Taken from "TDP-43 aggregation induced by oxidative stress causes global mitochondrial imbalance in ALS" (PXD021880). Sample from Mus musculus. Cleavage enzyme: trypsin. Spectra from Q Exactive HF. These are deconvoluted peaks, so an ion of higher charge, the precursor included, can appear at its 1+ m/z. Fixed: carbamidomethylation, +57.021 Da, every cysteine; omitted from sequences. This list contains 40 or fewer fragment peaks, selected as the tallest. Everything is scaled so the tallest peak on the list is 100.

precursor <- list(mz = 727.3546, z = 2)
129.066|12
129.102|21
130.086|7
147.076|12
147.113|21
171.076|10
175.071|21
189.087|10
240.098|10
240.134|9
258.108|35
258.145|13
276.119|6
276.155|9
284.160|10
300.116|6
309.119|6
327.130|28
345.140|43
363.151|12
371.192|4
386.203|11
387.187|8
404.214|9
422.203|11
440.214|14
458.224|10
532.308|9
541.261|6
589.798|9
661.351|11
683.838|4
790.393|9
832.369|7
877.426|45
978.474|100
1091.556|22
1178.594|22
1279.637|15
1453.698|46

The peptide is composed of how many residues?
Residue count: 13.

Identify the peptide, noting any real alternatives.
SSTSLTSEEKQEK
Probability: 99%

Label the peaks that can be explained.
129.102 → y1-H2O
130.086 → y1-NH3
147.076 → a2
147.113 → y1
171.076 → int. ST-H2O
175.071 → b2
189.087 → int. ST
258.108 → b3-H2O
258.145 → y2-H2O
276.119 → b3
276.155 → y2
345.140 → b4-H2O
363.151 → b4
386.203 → y3-H2O
387.187 → y3-NH3
404.214 → y3
458.224 → b5-H2O
532.308 → y4
589.798 → y10(2+)
661.351 → y5
683.838 → y12(2+)
790.393 → y6
877.426 → y7
978.474 → y8
1091.556 → y9
1178.594 → y10
1279.637 → y11
1453.698 → prec